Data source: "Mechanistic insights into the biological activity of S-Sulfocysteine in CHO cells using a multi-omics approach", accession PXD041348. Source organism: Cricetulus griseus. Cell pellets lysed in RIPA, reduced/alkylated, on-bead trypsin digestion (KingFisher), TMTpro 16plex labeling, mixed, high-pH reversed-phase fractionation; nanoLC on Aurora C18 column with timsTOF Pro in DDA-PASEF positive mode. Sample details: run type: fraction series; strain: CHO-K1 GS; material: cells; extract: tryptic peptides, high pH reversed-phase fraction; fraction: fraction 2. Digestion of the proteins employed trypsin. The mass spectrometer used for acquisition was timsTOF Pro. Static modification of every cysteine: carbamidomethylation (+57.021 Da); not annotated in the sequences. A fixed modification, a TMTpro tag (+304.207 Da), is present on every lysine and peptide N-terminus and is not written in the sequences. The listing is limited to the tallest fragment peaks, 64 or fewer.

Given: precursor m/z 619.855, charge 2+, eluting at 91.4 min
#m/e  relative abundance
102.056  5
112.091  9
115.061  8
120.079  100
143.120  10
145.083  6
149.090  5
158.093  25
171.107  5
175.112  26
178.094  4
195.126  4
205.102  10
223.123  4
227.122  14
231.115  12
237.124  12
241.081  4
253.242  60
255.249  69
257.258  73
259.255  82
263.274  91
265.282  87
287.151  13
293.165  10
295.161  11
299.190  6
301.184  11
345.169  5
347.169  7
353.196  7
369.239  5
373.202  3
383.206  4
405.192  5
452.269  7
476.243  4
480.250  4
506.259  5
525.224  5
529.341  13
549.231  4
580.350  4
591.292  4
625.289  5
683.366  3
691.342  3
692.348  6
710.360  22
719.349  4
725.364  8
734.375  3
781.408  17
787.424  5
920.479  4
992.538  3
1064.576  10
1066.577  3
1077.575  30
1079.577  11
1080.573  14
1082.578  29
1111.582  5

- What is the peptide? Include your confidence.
  FEEAVIAR - 95%

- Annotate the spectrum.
  y_5	529.341
y_7 +EE	787.424
b_3 +FEE	710.360
b_4 +A	781.408
b_7 +VIA	1064.576
y_1-NH3	158.093
b_3-H2O	692.348
imm F	120.079

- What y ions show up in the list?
  y5 and y7.

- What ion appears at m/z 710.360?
  The peak at m/z 710.360 belongs to b_3, i.e. the first 3 residues (FEE), charge 1+.

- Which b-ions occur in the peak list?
  b3, b4 and b7.